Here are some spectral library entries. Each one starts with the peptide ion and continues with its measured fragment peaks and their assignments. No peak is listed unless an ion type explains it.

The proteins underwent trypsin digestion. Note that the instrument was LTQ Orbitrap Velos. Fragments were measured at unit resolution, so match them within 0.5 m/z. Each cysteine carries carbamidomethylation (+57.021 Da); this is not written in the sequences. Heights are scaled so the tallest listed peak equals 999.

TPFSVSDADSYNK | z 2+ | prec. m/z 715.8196
peak 511.28 295 = y4
peak 514.25 268 = b5-H2O
peak 532.27 126 = b5
peak 616.87 264 = y11²⁺
peak 626.20 144 = y5
peak 665.50 428 = y12²⁺
peak 697.47 999 = y6
peak 706.55 696 = parent-H2O²⁺
peak 812.34 249 = y7
peak 899.29 936 = y8
peak 900.34 396 = y8 M+1
peak 920.48 207 = b9
peak 998.42 347 = y9
peak 999.44 168 = y9 M+1
peak 1085.42 354 = y10
peak 1086.40 214 = y10 M+1
peak 1232.50 170 = y11
Chance of being right: 99%

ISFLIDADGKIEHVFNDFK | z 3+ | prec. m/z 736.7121
peak 294.15 220 = y2
peak 667.53 151 = y11²⁺
peak 670.32 536 = y5
peak 699.39 224 = y18³⁺
peak 724.99 205 = y12²⁺
peak 760.58 204 = y13²⁺ or b7
peak 818.03 682 = y14²⁺
peak 874.62 804 = y15²⁺
peak 931.16 327 = y16²⁺
peak 958.16 999 = b17²⁺
peak 1004.72 380 = y17²⁺
peak 1048.19 262 = y18²⁺
Chance of being right: 99%